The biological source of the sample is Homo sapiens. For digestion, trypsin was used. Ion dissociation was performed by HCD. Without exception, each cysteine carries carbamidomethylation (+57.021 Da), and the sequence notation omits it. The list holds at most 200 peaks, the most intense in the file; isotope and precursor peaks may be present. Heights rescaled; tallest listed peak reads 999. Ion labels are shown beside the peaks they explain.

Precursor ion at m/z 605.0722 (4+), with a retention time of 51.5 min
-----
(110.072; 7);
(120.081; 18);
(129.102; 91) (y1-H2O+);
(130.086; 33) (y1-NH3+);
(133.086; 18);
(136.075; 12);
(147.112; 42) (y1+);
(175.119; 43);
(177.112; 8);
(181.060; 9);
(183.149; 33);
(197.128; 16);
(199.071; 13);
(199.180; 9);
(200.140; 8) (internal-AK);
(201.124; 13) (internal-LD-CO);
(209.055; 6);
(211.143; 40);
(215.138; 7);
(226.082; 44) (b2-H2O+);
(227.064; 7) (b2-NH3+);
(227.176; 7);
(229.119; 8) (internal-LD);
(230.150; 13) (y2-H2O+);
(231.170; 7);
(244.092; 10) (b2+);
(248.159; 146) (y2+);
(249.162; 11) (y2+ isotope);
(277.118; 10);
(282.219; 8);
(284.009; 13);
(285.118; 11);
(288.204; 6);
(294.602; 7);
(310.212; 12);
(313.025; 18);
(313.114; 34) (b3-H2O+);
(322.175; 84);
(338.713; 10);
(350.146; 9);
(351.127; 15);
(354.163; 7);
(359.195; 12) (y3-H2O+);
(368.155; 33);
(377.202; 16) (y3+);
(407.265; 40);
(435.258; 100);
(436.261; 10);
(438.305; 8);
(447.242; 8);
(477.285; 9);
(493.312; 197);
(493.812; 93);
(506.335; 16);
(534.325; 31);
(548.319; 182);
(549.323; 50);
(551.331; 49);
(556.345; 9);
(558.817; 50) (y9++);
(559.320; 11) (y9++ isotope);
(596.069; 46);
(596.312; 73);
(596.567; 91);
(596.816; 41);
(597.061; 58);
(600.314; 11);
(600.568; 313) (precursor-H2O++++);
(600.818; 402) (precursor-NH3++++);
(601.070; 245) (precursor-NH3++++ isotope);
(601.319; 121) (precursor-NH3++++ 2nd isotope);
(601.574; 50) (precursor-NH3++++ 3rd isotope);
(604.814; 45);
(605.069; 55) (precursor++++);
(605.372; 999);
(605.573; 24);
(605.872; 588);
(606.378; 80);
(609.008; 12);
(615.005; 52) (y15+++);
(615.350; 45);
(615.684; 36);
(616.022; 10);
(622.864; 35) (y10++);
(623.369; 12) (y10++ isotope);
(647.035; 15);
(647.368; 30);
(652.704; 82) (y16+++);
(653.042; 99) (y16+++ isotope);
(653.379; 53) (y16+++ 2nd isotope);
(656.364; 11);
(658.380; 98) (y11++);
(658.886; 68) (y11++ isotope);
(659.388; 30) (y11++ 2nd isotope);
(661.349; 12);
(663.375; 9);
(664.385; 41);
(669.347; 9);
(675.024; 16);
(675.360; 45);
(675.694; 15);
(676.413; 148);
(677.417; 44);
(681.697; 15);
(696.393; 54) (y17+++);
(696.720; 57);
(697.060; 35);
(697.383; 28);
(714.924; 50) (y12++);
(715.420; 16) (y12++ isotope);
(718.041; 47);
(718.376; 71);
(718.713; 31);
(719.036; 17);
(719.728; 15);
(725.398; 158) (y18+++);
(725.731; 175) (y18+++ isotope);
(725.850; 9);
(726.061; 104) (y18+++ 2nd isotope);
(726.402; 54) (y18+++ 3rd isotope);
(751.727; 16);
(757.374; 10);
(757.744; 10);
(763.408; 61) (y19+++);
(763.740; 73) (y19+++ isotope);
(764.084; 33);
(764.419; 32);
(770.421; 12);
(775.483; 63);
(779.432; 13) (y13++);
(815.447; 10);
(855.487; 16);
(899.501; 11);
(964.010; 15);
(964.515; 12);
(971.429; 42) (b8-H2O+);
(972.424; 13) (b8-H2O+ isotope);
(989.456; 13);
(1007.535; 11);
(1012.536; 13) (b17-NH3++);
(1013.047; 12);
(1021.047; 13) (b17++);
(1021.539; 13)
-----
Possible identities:
  ENSMLREEIAKLRLELDETK [99%]
Modified residues: none
Molecular formula: C102H177N29O36S